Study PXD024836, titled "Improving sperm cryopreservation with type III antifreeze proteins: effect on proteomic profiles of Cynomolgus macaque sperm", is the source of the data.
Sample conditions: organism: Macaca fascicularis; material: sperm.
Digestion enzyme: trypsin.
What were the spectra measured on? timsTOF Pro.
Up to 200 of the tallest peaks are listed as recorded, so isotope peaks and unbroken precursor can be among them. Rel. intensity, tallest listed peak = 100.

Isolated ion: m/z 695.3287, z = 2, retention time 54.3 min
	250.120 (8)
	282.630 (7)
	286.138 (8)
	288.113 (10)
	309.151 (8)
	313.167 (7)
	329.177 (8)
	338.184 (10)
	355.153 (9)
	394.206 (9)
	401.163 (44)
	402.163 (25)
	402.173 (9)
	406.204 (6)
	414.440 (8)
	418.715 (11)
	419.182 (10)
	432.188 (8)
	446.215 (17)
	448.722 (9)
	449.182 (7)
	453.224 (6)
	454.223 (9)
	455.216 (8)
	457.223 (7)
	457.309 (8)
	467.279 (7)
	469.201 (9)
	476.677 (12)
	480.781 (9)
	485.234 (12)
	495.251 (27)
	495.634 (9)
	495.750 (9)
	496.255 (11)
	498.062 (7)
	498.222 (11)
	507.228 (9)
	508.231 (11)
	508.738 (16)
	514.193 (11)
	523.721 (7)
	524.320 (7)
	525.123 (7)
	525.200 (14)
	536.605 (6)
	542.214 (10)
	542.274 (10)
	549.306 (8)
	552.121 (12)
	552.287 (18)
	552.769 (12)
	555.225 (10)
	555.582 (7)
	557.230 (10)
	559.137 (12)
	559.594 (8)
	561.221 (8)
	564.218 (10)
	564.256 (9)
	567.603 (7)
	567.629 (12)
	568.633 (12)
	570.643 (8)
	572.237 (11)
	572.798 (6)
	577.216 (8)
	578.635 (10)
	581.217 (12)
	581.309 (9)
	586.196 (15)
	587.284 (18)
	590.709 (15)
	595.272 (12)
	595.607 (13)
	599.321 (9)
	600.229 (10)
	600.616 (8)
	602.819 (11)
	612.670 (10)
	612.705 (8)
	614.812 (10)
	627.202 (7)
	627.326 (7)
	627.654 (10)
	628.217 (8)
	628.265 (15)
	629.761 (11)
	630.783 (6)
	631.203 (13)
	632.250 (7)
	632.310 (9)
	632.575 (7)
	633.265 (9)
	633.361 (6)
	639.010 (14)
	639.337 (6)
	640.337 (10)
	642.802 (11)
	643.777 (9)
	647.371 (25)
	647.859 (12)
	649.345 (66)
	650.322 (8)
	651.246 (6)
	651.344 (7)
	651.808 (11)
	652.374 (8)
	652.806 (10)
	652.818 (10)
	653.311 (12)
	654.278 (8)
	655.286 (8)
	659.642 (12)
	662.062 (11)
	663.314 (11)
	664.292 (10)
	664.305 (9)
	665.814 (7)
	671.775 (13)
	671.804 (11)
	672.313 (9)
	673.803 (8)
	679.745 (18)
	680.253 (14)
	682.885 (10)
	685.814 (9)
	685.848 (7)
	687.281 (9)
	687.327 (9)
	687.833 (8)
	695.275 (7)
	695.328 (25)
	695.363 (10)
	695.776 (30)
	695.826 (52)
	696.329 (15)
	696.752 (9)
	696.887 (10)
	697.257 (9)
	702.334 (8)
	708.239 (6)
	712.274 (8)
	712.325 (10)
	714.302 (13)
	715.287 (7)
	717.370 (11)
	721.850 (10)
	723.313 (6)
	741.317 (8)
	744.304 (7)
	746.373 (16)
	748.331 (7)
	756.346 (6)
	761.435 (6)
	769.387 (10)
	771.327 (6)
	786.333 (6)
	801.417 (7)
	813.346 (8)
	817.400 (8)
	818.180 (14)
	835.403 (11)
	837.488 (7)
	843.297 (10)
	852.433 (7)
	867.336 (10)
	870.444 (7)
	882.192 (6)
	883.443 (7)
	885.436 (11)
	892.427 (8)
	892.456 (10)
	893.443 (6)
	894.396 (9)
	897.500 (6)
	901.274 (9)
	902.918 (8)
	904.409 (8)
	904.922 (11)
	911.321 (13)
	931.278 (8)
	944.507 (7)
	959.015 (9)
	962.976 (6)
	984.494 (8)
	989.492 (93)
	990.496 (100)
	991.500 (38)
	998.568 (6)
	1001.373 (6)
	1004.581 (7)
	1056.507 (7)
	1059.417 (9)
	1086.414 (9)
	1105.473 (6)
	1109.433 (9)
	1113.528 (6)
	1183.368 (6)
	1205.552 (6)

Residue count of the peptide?
Residue count: 12.

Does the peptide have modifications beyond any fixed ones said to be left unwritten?
None to report.

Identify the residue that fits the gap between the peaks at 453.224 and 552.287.
Peak-to-peak difference 99.063; matches valine (V), residue mass 99.068.

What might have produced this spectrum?
SPTDPGWPVFMR, confident

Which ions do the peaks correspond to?
286.138 = b3, 401.163 = b4, 402.163 = b4 iso1, 453.224 = y3, 495.251 = y8^2+, 495.750 = y8^2+ iso1, 496.255 = y8^2+ iso2, 498.222 = b5, 552.287 = y4, 552.769 = y9^2+, 632.310 = y5-17, 642.802 = y11-18^2+, 649.345 = y5, 651.808 = y11^2+, 654.278 = int. PTDPGW, 695.328 = parent^2+, 723.313 = b7-18, 741.317 = b7, 892.456 = y7, 989.492 = y8, 990.496 = y8 iso1, 991.500 = y8 iso2, 1205.552 = y10

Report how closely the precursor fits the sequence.
The expected m/z is 695.3346, making the error -8.5 ppm.

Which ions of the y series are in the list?
y3, y4, y5, y7, y8, y9, y10 and y11.

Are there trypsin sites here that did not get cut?
None.

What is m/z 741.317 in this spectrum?
At m/z 741.317 the ion is b7, which denotes the first 7 residues (SPTDPGW), charge 1+.